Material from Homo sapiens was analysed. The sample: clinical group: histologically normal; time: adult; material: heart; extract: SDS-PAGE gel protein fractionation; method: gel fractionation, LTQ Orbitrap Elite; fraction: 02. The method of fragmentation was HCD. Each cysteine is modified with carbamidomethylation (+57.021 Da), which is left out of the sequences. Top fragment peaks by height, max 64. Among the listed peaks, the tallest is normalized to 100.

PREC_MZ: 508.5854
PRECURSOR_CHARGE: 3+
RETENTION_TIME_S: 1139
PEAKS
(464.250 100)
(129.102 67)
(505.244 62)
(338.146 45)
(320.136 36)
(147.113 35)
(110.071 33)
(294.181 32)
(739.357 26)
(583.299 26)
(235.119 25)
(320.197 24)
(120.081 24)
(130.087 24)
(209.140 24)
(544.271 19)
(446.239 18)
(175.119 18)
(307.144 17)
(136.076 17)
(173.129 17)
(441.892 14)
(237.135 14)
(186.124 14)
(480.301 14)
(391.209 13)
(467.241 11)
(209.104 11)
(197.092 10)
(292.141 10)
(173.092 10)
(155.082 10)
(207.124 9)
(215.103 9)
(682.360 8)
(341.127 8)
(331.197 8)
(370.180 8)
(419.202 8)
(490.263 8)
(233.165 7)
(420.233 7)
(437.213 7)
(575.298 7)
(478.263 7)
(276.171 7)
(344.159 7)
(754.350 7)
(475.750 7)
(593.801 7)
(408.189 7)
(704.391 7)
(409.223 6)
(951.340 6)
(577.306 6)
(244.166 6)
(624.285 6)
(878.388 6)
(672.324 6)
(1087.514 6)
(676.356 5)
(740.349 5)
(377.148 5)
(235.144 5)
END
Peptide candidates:
  EAHVYGKPHPTCK | 99%
Molecular formula: C67H102N20O19S
Error: -0.5 ppm
Explained intensity: 46%
Source protein: Titin (TTN, Q8WZ42)
Residues: 19846-19858
Organism: Homo sapiens
Observed mass: 1522.734 Da
Residues whose order the peaks leave open: E1-A2, Y5-K7, P8-H9
Annotated peaks: {"y1": 147.11, "y2": 307.14, "y3": 408.19, "y4": 505.24, "y6": 739.36, "y6(2+)": 370.18, "y9(2+)": 544.27, "y10(2+)": 593.80, "y11(3+)": 441.89, "b3": 338.15, "b4": 437.21, "y1-H2O": 129.10, "y1-NH3": 130.09, "y5-H2O": 624.29, "b3-H2O": 320.14, "b4-H2O": 419.20, "a2": 173.09, "int. GKPH": 420.23, "int. YGKP": 446.24, "imm H": 110.07, "imm Y": 136.08}